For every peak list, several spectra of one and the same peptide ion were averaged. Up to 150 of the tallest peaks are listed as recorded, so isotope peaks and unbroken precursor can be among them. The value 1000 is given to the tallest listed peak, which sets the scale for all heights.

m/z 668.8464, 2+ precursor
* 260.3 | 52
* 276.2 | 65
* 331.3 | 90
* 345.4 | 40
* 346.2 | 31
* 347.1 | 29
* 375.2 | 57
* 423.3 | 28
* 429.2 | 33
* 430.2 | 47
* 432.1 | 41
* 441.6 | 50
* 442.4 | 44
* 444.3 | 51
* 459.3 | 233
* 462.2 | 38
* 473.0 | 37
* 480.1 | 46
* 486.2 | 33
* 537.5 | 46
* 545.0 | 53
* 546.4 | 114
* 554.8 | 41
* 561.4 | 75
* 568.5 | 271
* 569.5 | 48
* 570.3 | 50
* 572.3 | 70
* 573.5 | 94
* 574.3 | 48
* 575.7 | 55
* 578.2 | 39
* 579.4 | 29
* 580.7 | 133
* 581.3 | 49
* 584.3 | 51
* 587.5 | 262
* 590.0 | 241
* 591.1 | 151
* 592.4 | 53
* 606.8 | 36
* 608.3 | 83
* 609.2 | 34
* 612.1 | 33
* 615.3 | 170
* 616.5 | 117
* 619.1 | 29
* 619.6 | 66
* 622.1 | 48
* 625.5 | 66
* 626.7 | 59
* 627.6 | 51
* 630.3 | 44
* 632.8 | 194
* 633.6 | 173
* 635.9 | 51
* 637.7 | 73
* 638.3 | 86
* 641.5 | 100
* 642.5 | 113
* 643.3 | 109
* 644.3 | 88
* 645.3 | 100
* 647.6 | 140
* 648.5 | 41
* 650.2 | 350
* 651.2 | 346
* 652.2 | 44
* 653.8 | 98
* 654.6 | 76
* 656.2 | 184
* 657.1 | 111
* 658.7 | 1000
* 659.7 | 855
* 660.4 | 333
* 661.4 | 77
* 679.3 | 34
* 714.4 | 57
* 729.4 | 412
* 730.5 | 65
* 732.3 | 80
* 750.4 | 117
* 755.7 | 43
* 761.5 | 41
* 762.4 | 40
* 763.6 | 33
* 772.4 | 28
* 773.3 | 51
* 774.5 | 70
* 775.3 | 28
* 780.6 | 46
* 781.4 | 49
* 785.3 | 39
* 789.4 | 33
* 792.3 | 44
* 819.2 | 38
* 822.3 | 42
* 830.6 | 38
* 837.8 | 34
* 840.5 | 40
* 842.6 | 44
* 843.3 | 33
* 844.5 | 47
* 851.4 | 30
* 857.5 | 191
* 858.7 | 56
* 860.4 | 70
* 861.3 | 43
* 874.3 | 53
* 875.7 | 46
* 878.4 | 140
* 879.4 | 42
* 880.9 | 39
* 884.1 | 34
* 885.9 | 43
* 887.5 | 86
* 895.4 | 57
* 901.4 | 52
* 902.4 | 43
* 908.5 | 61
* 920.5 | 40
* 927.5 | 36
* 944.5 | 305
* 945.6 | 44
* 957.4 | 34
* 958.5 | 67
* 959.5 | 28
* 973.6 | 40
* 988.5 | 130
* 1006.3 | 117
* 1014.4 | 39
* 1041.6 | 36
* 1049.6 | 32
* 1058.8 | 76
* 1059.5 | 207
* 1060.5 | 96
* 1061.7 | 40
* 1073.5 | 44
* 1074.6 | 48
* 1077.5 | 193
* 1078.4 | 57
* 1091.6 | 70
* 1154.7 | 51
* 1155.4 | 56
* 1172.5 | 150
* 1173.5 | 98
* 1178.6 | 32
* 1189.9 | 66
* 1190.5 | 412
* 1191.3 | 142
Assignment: SASFSQAAQQALK
How sure: 0.99
Bond coverage: 11 of 12
Protein match: ATP-dependent RNA helicase dbp6 (dbp6, Q76PD3)
Taxon: Schizosaccharomyces pombe
Matched peaks: y2+ (260.3), y3+ (331.3), b4-H2O+ (375.2), y4+ (459.3), b5-H2O+ (462.2), y10++ (546.4), y5-NH3+ (570.3), y5+ (587.5), y11++ (590.0), b6+ (608.3), b6+ isotope (609.2), b7+ (679.3), y7+ (729.4), y7+ isotope (730.5), b8-H2O+ (732.3), b8+ (750.4), y8-NH3+ (840.5), y8+ (857.5), b9-H2O+ (860.4), b9+ (878.4), b9+ isotope (879.4), y9-NH3+ (927.5), y9+ (944.5), y9+ isotope (945.6), b10-H2O+ (988.5), b11-H2O+ (1059.5), y10-NH3+ (1074.6), b11+ (1077.5), b11+ isotope (1078.4), y10+ (1091.6), b12-H2O+ (1172.5), b12-H2O+ isotope (1173.5), y11+ (1178.6), b12+ (1190.5), b12+ isotope (1191.3)

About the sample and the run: Sample source (organism): Schizosaccharomyces pombe. How were the ions fragmented? By CID. Expect fragment mass errors of up to 0.5 m/z.